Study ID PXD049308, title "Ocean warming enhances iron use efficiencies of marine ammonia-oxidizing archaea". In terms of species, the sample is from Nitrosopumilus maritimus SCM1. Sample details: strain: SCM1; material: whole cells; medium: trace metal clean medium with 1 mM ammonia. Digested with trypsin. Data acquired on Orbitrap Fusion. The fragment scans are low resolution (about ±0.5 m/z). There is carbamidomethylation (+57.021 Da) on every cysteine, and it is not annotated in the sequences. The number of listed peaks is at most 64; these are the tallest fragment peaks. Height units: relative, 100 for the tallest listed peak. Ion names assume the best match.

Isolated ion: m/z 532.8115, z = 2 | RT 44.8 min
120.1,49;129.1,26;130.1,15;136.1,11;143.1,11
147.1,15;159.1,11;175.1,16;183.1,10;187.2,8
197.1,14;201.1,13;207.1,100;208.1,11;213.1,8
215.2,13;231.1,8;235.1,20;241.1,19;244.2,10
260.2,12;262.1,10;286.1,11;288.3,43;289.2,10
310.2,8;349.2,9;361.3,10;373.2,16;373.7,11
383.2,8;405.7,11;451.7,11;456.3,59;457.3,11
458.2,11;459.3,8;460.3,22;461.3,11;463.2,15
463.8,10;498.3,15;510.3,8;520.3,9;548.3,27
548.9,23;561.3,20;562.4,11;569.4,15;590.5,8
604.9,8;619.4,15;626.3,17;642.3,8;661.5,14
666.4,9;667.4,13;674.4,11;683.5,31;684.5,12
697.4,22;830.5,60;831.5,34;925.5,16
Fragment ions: y1 at 147.1; y2 at 260.2; y4 at 456.3; y5 at 569.4; y6 at 683.5; y7 at 830.5; b2 at 235.1; y1-H2O at 129.1; a2 at 207.1; imm(F) at 120.1; y4 M+1 at 457.3; y6 M+1 at 684.5; y7 M+1 at 831.5
Potential peptides: {"SFFNLPVLK": "99%"}
Modified residues: none | Elemental formula: C53H81N11O12 | Error: +1.7 ppm | Bonds covered: 6 of 8 | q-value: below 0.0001 | Protein match: Methyltransferase type 12 (Nmar_0106, A9A145) | Position in protein: 30-38 | Neutral mass: 1063.608 Da | Order not fixed by the main ion series: S1-F2, P6-V7